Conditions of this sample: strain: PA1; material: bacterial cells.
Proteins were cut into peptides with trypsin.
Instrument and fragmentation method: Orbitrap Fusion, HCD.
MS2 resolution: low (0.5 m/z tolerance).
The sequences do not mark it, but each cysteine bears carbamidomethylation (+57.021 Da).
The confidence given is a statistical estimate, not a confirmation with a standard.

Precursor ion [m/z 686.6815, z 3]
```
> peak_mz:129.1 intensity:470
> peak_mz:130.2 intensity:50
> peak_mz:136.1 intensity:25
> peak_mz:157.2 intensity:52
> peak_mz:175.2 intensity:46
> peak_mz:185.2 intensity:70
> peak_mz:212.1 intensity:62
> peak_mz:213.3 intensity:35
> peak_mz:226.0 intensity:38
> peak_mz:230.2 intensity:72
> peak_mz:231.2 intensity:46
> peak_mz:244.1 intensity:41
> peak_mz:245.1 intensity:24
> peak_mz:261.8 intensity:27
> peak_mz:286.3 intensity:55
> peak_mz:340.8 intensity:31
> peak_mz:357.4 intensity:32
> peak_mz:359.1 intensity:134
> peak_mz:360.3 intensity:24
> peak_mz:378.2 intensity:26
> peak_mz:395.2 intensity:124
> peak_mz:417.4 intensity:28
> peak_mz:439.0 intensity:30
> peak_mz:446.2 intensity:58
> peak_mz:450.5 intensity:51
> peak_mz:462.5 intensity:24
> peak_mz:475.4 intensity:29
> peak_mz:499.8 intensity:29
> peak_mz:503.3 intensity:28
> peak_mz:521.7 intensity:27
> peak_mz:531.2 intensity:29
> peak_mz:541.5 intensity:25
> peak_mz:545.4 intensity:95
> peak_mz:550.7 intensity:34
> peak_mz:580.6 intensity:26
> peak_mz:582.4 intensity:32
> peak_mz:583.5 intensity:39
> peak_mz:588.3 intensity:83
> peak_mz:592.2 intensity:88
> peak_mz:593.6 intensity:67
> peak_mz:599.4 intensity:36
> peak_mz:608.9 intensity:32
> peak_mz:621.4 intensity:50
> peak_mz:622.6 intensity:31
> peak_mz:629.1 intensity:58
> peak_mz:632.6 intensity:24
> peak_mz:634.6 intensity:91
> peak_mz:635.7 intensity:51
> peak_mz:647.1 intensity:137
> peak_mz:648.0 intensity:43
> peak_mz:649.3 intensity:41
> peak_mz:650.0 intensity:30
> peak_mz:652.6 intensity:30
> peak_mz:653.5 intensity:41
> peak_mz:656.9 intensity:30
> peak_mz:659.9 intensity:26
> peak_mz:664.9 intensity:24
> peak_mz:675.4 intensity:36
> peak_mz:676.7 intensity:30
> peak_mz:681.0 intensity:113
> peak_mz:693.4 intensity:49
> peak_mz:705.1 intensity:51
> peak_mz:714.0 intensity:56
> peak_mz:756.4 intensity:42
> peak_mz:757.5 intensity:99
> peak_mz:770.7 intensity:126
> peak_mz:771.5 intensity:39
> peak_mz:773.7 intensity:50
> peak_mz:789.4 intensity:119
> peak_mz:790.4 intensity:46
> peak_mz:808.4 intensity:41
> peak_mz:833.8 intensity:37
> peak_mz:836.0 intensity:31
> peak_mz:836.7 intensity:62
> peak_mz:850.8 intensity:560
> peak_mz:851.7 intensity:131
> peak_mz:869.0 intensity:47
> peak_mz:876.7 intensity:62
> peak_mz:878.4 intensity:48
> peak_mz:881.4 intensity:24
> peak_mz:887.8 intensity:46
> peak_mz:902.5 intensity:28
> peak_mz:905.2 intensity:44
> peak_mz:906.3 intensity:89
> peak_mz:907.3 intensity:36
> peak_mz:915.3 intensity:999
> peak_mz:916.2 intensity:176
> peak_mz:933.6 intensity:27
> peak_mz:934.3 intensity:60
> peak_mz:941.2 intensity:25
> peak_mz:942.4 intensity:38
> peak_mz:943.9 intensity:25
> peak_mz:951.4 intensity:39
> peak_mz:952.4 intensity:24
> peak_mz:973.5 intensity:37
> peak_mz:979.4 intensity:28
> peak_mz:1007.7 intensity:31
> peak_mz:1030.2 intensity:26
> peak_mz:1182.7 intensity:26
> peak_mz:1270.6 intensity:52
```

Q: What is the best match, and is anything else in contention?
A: TKEYEDRFLSPFVAAER
Confidence: firm, 99%

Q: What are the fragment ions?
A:
y1 175.2
y4 446.2
y5 545.4
y7 789.4
y11++ 647.1
y14++ 850.8
y15++ 915.3
b2 230.2
b3 359.1
b9 1182.7
b9++ 592.2
b12++ 757.5
y1-H2O 157.2
y7++ or b9+++ 395.2
y15-H2O++ or y15-NH3++ 906.3
parent-H2O+++ 681.0
imm(Y) 136.1
b3 iso1 360.3
y7 iso1 790.4

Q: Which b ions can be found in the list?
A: b2, b3, b9 and b12.

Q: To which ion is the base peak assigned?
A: At m/z 915.3: y15++, corresponding to the last 15 residues (EYEDRFLSPFVAAER), charge 2+.

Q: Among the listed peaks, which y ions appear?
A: y1, y4, y5, y7, y11, y14 and y15.

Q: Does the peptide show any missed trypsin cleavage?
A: 2 missed: after K2 and R7.